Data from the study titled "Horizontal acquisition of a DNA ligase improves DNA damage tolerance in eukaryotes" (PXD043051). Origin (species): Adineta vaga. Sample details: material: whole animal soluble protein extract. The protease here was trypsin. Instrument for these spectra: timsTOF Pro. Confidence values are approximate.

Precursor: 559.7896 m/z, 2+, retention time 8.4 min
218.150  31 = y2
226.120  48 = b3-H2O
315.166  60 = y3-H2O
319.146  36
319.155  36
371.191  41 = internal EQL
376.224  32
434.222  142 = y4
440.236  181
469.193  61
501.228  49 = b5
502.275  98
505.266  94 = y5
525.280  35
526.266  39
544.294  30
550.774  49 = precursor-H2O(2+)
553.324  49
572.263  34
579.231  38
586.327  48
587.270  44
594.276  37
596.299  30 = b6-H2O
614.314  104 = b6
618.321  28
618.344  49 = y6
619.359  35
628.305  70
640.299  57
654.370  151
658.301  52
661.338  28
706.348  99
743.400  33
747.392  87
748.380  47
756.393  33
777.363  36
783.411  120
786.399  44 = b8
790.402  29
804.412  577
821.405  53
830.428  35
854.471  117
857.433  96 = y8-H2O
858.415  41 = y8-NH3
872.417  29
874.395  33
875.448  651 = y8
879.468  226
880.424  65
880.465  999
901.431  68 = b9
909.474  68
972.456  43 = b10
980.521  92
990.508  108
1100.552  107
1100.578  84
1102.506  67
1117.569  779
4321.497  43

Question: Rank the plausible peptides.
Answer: ATAEQLATDAK
Probability: 95%